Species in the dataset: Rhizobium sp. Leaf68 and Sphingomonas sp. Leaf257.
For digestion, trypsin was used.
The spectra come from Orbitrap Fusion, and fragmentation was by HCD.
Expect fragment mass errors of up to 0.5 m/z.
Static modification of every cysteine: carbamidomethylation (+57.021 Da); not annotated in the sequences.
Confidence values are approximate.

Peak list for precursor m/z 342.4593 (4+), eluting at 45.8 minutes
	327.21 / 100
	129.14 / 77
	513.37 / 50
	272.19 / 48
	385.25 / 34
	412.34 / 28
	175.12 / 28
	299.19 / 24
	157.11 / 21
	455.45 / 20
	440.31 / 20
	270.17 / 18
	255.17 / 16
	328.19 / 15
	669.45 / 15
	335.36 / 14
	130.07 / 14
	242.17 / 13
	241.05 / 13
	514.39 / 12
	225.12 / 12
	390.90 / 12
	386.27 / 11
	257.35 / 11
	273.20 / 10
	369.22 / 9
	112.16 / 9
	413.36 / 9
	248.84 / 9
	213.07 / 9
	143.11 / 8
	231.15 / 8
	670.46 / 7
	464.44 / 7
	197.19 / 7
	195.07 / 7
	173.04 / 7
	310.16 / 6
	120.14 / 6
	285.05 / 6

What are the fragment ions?
* 175.12 = y1
* 272.19 = y2
* 385.25 = y3
* 513.37 = y4
* 257.35 = y4²⁺
* 669.45 = y6
* 335.36 = y6²⁺
* 464.44 = y8²⁺
* 270.17 = b2
* 327.21 = b3
* 440.31 = b4
* 285.05 = b5²⁺
* 157.11 = y1-H2O
* 255.17 = y2-NH3
* 390.90 = y7-H2O²⁺
* 455.45 = y8-H2O²⁺
* 369.22 = b7-H2O²⁺
* 129.14 = a1
* 242.17 = a2
* 299.19 = a3
* 412.34 = a4
* 386.27 = y3+i
* 514.39 = y4+i
* 670.46 = y6+i

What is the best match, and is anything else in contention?
RLGIEEGVKLPR 99%

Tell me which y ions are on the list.
y1, y2, y3, y4, y6 and y8.

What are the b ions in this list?
b2, b3, b4 and b5.

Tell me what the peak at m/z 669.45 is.
m/z 669.45, ion y6, the last 6 residues (GVKLPR), charge 1+.

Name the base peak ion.
It is b3 at m/z 327.21: the first 3 residues (RLG), charge 1+.